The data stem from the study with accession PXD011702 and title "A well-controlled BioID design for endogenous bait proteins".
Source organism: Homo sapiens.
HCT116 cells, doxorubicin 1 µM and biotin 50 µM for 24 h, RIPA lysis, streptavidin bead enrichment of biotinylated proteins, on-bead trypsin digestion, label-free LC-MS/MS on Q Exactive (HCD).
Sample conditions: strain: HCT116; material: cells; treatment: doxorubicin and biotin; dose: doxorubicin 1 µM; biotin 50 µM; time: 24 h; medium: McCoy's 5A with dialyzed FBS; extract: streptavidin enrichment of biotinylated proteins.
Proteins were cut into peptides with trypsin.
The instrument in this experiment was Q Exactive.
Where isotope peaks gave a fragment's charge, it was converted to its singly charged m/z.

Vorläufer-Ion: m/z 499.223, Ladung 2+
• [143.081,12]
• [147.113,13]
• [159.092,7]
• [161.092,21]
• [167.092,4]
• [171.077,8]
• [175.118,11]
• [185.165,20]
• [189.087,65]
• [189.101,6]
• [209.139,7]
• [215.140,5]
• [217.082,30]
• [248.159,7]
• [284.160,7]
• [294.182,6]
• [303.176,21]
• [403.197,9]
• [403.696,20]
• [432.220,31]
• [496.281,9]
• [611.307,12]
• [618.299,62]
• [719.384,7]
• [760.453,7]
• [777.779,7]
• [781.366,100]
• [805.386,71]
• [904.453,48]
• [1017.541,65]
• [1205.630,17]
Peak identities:
* 781.366 = y6
* 189.087 = a2
* 618.299 = y5
* 432.220 = y4
* 217.082 = b2
* 303.176 = y3
* 175.118 = y1
* 159.092 = Imm-W
Top hit: SEYWEGAR (0.99)
Modified residues: none | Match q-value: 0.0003 | Order not shown by the fragments: S1-E2, G6-A7